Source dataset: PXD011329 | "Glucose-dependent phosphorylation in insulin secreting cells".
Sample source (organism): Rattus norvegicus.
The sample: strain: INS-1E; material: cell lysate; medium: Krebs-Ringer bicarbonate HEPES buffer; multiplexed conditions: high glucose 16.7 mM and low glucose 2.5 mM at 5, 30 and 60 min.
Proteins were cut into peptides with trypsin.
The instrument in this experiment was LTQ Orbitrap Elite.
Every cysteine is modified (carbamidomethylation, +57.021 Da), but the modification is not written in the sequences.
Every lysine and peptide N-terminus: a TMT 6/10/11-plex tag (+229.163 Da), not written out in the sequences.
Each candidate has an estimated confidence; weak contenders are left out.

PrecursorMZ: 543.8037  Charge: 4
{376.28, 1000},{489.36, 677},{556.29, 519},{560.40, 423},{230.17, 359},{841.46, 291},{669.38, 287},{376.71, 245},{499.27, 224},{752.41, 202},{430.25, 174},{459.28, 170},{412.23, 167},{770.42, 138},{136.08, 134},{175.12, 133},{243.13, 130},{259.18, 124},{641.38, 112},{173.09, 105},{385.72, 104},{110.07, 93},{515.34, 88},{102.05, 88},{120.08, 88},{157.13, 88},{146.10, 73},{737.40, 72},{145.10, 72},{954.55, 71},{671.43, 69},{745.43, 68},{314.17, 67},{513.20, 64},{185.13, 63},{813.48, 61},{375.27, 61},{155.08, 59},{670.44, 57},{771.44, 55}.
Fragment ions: {"102.05": "imm E", "145.10": "int(TA-CO)", "155.08": "int(TA-H2O)", "157.13": "int(AL-CO)", "173.09": "int(TA)", "185.13": "int(AL)", "230.17": "tag ion", "243.13": "int(LE)", "314.17": "int(ALE)", "376.28": "y1+", "489.36": "y2+", "499.27": "b3+", "556.29": "b4+", "560.40": "y3+", "641.38": "a5+", "669.38": "b5+", "670.44": "y4-H2O+", "671.43": "y4-NH3+", "752.41": "y12++", "770.42": "b6+", "841.46": "b7+", "954.55": "b8+"}
Top hit: GPDGLTALEATDNQAIK, probability 99%
PTMs: only the fixed ones
Formula: C88[13C]8H160N22[15N]2O32
Bond coverage: 9 of 16
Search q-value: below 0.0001
Measured neutral mass: 2171.186 Da